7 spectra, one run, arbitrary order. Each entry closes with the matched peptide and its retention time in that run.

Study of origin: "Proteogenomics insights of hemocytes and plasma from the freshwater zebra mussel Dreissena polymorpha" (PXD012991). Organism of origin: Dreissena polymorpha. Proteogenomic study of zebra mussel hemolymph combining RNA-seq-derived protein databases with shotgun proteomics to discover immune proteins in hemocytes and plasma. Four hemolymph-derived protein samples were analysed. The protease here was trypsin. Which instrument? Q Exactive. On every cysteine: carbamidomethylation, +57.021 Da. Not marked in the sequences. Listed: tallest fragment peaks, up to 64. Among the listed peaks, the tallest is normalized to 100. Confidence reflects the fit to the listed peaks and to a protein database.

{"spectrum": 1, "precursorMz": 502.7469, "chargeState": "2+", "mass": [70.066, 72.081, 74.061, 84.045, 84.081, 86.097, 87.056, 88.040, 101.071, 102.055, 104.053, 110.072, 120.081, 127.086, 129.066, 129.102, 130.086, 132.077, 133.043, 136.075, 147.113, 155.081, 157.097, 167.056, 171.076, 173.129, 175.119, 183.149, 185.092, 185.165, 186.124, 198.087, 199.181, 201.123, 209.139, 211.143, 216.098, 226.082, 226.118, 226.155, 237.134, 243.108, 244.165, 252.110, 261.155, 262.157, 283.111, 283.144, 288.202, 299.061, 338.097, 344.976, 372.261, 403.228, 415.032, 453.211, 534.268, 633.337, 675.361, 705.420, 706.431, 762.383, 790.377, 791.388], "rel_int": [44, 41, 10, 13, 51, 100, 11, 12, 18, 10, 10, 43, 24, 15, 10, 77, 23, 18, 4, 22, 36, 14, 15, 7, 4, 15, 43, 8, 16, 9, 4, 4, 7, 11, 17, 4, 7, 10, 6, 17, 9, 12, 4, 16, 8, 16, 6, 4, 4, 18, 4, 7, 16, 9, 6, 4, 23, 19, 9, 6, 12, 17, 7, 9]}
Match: NQEVMLDR (prob. 99%)
Explained peaks: {"imm V": 72.081, "imm E-H2O": 84.045, "imm L/I": 86.097, "a1": 87.056, "imm D": 88.040, "imm Q": 101.071, "imm E": 102.055, "imm M": 104.053, "y1": 175.119, "b2-NH3": 226.082, "b2": 243.108, "y3": 403.228, "b4-H2O": 453.211, "y4": 534.268, "y5": 633.337, "y6": 762.383}
RT: 32.1 min

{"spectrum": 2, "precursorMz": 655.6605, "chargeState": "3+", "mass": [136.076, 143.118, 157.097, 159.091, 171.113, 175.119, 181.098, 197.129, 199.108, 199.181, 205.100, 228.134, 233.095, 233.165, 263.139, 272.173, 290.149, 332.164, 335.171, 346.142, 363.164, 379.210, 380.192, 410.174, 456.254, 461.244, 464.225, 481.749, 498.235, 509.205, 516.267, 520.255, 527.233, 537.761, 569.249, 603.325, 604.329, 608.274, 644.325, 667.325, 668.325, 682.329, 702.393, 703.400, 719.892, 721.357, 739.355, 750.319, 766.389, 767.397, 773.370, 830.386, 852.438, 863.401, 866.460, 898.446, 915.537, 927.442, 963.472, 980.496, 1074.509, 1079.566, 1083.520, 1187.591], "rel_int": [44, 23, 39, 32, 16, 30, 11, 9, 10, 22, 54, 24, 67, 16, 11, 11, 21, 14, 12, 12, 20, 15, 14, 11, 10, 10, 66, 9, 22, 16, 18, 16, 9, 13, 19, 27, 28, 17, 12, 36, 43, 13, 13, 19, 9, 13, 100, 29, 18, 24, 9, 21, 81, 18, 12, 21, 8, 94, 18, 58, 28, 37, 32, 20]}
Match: GLPTM(+15.99)YVLFPGEQHGFR (prob. 99%)
Explained peaks: {"imm Y": 136.076, "a2": 143.118, "b2": 171.113, "y1": 175.119, "internal-PTM(+15.99)": 346.142, "y3": 379.210, "internal-M(+15.99)YV": 410.174, "y8^2": 464.225, "b5-H2O": 498.235, "internal-PTM(+15.99)Y": 509.205, "y4": 516.267, "y9^2": 537.761, "internal-PTM(+15.99)YV": 608.274, "y5": 644.325, "internal-PTM(+15.99)YVL": 721.357, "y6": 773.370, "y7": 830.386, "y8": 927.442, "y9": 1074.509, "y10": 1187.591}
RT: 68.9 min

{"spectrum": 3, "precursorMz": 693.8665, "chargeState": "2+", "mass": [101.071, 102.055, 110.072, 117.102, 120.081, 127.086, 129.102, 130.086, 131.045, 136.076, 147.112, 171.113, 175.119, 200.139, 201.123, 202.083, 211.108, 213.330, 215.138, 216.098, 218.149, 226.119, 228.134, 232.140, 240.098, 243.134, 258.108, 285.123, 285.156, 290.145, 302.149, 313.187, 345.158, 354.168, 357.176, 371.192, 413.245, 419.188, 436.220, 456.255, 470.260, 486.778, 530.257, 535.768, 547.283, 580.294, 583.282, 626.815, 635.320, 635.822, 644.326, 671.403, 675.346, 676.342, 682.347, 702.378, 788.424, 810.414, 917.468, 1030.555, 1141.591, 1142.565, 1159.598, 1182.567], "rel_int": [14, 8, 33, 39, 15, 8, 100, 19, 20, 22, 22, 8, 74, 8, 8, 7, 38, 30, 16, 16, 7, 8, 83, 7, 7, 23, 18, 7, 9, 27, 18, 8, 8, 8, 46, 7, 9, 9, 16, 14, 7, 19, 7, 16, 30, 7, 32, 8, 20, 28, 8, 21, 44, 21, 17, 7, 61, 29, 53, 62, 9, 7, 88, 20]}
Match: VQELELQKEDR (prob. 99%)
Explained peaks: {"imm Q": 101.071, "imm E": 102.055, "y1": 175.119, "a2": 200.139, "b2-NH3": 211.108, "internal-EL-CO": 215.138, "b2": 228.134, "internal-QE-H2O": 240.098, "internal-EL": 243.134, "internal-QE": 258.108, "y2": 290.145, "b3": 357.176, "internal-QEL": 371.192, "y3": 419.188, "b4": 470.260, "y4-NH3": 530.257, "y4": 547.283, "y9^2": 580.294, "y10-H2O^2": 635.320, "y10-NH3^2": 635.822, "y10^2": 644.326, "y5": 675.346, "y6": 788.424, "y7": 917.468, "y8": 1030.555, "y9-H2O": 1141.591, "y9-NH3": 1142.565, "y9": 1159.598}
RT: 29.9 min

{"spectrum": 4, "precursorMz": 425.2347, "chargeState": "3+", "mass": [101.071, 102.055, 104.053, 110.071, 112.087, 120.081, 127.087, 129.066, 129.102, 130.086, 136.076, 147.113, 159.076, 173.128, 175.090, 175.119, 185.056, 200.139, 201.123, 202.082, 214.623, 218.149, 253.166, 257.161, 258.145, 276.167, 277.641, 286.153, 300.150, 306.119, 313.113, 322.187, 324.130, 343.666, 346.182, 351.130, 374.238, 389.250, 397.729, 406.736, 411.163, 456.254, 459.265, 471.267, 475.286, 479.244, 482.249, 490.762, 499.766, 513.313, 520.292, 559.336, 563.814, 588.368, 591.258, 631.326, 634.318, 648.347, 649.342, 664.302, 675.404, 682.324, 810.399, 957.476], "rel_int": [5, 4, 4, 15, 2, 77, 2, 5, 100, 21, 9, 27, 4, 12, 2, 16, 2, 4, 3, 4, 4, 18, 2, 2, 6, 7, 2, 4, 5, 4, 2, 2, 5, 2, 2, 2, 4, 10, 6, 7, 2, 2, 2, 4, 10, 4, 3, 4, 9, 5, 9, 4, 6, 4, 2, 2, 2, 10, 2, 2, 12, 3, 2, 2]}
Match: FKGEHSLTGVAK (prob. 99%)
Explained peaks: {"imm E": 102.055, "imm H": 110.071, "imm F": 120.081, "y1-H2O": 129.102, "y1-NH3": 130.086, "y1": 147.113, "internal-TG": 159.076, "y2-H2O": 200.139, "y2-NH3": 201.123, "y2": 218.149, "internal-TGV": 258.145, "b2": 276.167, "b5^2": 300.150, "internal-GEH-H2O": 306.119, "internal-GEH": 324.130, "b6^2": 343.666, "y4": 374.238, "y8-H2O^2": 397.729, "y8^2": 406.736, "internal-GEHS": 411.163, "y5": 475.286, "b9^2": 479.244, "y10-H2O^2": 490.762, "y10^2": 499.766, "y11^2": 563.814, "y6": 588.368, "y7": 675.404, "b9": 957.476}
RT: 20.7 min

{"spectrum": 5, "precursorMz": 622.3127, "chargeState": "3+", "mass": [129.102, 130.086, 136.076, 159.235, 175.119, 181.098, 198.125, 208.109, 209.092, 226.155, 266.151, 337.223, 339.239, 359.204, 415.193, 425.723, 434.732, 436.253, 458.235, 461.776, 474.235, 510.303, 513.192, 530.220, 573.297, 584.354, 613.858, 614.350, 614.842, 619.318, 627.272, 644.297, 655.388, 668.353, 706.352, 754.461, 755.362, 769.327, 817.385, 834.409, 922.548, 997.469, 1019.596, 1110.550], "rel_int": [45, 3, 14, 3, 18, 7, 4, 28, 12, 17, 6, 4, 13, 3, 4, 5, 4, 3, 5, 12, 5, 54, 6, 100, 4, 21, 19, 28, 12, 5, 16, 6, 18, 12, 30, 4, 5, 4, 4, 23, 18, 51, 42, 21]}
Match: REEDPKIYQSNTTQR (prob. 99%)
Explained peaks: {"imm Y": 136.076, "y1": 175.119, "internal-PK": 226.155, "internal-PKI": 339.239, "b3": 415.193, "b7-H2O^2": 425.723, "b7^2": 434.732, "b4-NH3": 513.192, "b4": 530.220, "y5": 619.318, "b5": 627.272, "y11^2": 668.353, "y6": 706.352, "b6": 755.362, "y7-NH3": 817.385, "y7": 834.409, "y8": 997.469, "y9": 1110.550}
Probable second peptide in the scan: QPPPAVAPKPSR, 2+, precursor 622.86. Ions: y3 359.204, y5 584.354, y6 655.388, y7 754.461, y9 922.548, y10 1019.596
RT: 19.2 min

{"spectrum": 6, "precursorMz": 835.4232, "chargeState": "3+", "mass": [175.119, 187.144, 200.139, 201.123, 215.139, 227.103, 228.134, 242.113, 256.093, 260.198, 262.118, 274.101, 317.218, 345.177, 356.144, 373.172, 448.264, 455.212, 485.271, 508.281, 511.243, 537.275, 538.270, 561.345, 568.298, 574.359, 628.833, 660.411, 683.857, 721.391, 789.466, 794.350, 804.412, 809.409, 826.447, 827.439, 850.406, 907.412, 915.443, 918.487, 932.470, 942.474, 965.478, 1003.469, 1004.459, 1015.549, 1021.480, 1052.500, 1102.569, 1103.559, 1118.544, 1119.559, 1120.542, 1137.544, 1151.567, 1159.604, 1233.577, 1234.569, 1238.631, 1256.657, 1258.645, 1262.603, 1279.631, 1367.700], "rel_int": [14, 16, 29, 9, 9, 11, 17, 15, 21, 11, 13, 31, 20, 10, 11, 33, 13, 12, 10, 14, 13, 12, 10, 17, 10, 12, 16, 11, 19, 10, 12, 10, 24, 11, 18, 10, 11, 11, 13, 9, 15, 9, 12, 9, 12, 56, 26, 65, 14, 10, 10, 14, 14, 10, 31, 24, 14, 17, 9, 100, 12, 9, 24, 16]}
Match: NLKEMSFNGVQPGSPEEVLMGLK (prob. 99%)
Explained peaks: {"a2": 200.139, "internal-PE": 227.103, "b2": 228.134, "internal-PGS": 242.113, "y2": 260.198, "internal-FN": 262.118, "y3": 317.218, "internal-PEE": 356.144, "y4": 448.264, "internal-PEEV": 455.212, "b4": 485.271, "y9^2": 508.281, "b9^2": 511.243, "y5": 561.345, "internal-PEEVL": 568.298, "y12^2": 628.833, "y6": 660.411, "y13-H2O^2": 683.857, "b7": 850.406, "y8": 918.487, "b9-H2O": 1003.469, "b9-NH3": 1004.459, "y9": 1015.549, "b9": 1021.480, "y10": 1102.569, "b10": 1120.542, "y11": 1159.604, "y12": 1256.657, "y13-NH3": 1367.700}
Probable second peptide in the scan: AETQKDSFFTIDWQDDGTVGIK, 3+, precursor 834.40. Ions: y6 574.359, y8 804.412, b8 907.412, y9 932.470, y10 1118.544, y11 1233.577
RT: 75.8 min

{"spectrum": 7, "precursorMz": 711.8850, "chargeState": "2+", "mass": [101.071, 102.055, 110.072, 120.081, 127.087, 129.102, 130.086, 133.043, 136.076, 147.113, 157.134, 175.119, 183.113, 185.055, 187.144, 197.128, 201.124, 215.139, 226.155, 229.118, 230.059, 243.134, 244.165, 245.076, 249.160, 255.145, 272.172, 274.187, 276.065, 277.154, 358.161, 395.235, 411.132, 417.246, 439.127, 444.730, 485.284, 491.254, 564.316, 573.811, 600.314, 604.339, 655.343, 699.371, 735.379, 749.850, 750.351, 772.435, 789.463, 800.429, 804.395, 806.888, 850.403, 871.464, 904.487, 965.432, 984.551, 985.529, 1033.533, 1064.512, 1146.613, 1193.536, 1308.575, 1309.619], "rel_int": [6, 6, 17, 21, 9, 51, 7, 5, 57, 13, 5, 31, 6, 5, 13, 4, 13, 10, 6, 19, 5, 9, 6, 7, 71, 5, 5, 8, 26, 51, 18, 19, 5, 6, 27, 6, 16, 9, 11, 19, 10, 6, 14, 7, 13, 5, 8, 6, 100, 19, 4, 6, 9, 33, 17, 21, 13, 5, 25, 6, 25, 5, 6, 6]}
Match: LYLEDPKFIER (prob. 99%)
Explained peaks: {"imm E": 102.055, "imm F": 120.081, "imm Y": 136.076, "y1": 175.119, "internal-LE-CO": 215.139, "internal-PK": 226.155, "internal-LE": 243.134, "internal-ED": 245.076, "a2": 249.160, "b2": 277.154, "internal-LED": 358.161, "y6^2": 395.235, "y3": 417.246, "y4": 564.316, "y9^2": 573.811, "y10^2": 655.343, "y6-NH3": 772.435, "y6": 789.463, "y7": 904.487, "y8": 1033.533, "y9": 1146.613}
RT: 56.7 min